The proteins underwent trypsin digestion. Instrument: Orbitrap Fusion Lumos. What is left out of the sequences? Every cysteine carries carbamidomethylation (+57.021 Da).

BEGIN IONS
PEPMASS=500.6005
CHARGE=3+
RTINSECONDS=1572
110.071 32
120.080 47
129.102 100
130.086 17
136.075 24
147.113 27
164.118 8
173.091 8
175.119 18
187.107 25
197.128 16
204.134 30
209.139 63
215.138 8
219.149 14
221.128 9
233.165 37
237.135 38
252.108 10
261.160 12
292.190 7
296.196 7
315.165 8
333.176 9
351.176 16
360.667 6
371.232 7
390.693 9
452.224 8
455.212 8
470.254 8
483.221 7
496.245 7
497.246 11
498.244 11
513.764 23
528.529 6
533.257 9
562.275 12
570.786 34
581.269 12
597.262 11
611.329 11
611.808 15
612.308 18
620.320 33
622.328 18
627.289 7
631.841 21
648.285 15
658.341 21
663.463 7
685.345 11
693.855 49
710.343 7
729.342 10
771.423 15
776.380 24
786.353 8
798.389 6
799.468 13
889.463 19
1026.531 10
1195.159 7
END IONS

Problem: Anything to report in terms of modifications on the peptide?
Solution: No.

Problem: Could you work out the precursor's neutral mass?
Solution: 1498.780 Da. Working: subtract the proton mass 1.00728 from the m/z, then multiply by 3.

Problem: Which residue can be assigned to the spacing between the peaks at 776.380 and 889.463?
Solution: Measured gap 113.083 versus residue mass 113.084: a match to leucine or isoleucine (L/I).

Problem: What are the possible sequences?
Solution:
#1 LFVNHIKDAEEGK (99%)

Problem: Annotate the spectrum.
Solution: imm. H 110.071; imm. F 120.080; y1-H2O 129.102; y1-NH3 130.086; y1 147.113; y2-NH3 187.107; y2 204.134; a2 233.165; internal NH 252.108; b2 261.160; y3-H2O 315.165; y3 333.176; internal VNH 351.176; internal FVNH 498.244; y9^2+ 513.764; y5 533.257; y10-NH3^2+ 562.275; y10^2+ 570.786; b5 611.329; y11-NH3^2+ 611.808; y11-NH3^2+ iso1 612.308; y11^2+ 620.320; y6 648.285; y12-NH3^2+ 685.345; y12^2+ 693.855; y7 776.380; y8 889.463; y9 1026.531

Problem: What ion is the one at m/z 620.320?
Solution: m/z: 620.320 | Ion: y11^2+ | Description: the last 11 residues (VNHIKDAEEGK), charge 2+